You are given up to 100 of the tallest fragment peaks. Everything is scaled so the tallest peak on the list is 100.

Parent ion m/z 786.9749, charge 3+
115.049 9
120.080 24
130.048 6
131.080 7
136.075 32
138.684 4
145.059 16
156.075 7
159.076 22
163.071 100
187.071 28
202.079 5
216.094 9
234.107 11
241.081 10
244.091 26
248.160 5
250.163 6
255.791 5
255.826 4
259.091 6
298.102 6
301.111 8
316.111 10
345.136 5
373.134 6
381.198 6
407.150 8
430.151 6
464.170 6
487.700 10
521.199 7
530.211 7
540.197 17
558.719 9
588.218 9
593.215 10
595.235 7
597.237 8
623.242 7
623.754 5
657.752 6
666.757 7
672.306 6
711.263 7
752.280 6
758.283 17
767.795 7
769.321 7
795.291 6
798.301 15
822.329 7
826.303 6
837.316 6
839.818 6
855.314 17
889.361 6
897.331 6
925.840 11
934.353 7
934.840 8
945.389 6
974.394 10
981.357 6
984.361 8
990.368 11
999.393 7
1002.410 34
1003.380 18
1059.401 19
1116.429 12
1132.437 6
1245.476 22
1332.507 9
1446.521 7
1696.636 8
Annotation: 163.071 y(2) +SG; 234.107 y(3) +A; 826.303 y(9); 115.049 b(2) +GG; 202.079 b(3) +S; 597.237 b(8); 711.263 b(10) +GG; 798.301 b(11) +S; 855.314 b(12) +G; 1002.410 b(13) +F; 1059.401 b(14) +G; 530.211 b(14)^2+; 1116.429 b(15) +G; 558.719 b(15)^2+; 1245.476 b(16) +E; 623.242 b(16)^2+; 1332.507 b(17) +S; 666.757 b(17)^2+; 1446.521 b(19) +GG; 1696.636 b(21) +SY; 934.353 b(24)^2+ +GGG; 145.059 y(2)-18; 216.094 y(3)-18; 345.136 y(4)-18; 588.218 y(7)-18; 837.316 b(12)-18; 521.199 b(14)-18^2+; 657.752 b(17)-18^2+; 758.283 b(20)-18^2+; 839.818 b(21)-18^2+; 974.394 a(13); 131.080 AS-28 internal; 159.076 AS internal; 187.071 GE internal; 241.081 EE-18 internal; 244.091 GGE internal; 259.091 EE internal; 298.102 GEE-18 internal; 301.111 GGGE internal; 316.111 GEE internal; 373.134 GGEE internal; 120.080 immonium F; 136.075 immonium Y
Call: GGSGGSHGGGSGFGGESGGSYGGGEEASG
Confidence: 90%
Modified residues: none
Calculated mass: 2357.9017 Da
Bond coverage: 17 of 28
Source protein: Keratin, type I cytoskeletal 9 (KRT9, P35527)
Species: Homo sapiens
Peptide ends: one end was not made by the enzyme
Order not shown by the fragments: G4-G8, S28-G29

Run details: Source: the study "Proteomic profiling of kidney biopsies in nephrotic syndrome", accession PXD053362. Source species: Homo sapiens. Sample conditions: material: laser-microdissected kidney biopsy tissue (FFPE); clinical group: idiopathic nephrotic syndrome. The digesting enzyme was trypsin. Tandem mass spectra were obtained on Orbitrap Exploris 480 by means of HCD fragmentation.